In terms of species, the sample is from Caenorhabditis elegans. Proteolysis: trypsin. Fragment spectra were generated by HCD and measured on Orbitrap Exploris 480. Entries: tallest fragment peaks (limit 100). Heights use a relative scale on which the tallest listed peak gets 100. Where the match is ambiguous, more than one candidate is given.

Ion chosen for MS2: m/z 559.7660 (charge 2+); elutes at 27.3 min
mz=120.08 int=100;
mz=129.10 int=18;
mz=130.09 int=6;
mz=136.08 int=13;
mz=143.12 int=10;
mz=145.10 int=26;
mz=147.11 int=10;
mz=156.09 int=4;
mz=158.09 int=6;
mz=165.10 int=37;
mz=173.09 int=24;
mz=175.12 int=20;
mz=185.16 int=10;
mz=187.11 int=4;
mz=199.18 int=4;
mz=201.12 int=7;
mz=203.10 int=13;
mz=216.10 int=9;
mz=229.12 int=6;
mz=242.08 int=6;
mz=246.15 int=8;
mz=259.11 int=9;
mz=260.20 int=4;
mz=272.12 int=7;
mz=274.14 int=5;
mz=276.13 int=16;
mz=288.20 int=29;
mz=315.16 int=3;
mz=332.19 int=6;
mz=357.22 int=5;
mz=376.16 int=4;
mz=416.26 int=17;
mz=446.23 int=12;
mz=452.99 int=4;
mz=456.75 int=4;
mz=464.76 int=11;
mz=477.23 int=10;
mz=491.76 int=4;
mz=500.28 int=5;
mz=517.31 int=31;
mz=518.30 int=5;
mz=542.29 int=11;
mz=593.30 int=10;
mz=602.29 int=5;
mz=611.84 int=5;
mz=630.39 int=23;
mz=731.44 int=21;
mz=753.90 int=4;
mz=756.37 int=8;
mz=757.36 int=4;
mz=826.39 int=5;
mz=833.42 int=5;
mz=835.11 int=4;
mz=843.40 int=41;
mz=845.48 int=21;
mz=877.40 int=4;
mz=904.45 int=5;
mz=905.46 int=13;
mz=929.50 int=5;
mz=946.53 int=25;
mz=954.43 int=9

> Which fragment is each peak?
147.11 [y1]; 332.19 [y3]; 446.23 [y4]; 593.30 [y5]; 756.37 [y6]; 843.40 [y7]; 276.13 [b2]; 129.10 [y1-H2O]; 130.09 [y1-NH3]; 201.12 [y2-NH3]; 315.16 [y3-NH3]; 954.43 [y8-NH3]; 477.23 [y8-H2O^2+]; 259.11 [b2-NH3]; 376.16 [int FNN]; 120.08 [imm F]; 136.08 [imm Y]

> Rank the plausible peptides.
FQSYFNNAK
Match confidence: high
Competing matches: none

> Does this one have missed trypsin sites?
No missed sites.

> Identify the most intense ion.
Assignment for m/z 120.08: imm F, i.e. the immonium ion of phenylalanine.

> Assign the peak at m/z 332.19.
The peak at m/z 332.19 is assigned to y3, which represents the last 3 residues (NAK), charge 1+.

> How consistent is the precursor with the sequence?
The deviation from the calculated m/z of 559.7669 is -1.6 ppm.